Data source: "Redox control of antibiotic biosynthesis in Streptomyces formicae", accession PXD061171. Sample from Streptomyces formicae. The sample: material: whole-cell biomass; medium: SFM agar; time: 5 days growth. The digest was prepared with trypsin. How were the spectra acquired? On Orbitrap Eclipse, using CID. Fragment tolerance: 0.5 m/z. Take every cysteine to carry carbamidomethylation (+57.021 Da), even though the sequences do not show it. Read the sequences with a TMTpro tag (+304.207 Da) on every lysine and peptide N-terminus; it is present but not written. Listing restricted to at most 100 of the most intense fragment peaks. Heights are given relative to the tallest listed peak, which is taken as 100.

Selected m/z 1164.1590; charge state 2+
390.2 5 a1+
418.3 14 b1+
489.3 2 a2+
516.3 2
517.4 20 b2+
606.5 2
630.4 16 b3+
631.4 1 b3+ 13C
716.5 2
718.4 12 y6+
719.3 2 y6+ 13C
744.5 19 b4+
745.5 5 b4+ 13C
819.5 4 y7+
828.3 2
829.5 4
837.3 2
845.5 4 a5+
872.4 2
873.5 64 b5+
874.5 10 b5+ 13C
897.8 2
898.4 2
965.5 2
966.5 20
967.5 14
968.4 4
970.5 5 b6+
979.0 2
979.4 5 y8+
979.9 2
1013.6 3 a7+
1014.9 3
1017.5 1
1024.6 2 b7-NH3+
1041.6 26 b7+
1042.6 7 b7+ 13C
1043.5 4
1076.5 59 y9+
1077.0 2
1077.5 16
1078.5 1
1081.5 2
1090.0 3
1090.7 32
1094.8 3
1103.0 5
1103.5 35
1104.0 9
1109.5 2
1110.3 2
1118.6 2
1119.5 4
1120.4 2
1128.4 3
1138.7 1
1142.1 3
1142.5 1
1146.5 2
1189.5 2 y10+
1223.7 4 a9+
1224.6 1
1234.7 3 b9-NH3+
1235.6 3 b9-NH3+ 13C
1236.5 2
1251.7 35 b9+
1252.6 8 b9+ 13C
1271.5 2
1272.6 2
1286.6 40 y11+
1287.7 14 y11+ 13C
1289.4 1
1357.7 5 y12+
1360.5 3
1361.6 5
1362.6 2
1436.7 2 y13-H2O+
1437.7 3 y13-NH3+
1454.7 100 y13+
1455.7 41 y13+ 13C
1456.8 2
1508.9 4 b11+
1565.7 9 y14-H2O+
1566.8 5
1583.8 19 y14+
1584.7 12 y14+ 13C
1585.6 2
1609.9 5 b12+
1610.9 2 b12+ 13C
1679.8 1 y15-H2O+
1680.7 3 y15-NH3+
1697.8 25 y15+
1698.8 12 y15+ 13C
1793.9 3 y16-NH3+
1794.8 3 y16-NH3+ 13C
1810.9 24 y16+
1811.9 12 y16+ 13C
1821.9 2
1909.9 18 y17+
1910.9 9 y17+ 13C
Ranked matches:
* LVLNEPAPLPCTPYGIIR 0.99
Theoretical neutral mass: 2326.3044 Da; Bonds covered: 12 of 17; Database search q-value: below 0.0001; Order taken from the database: P13-R18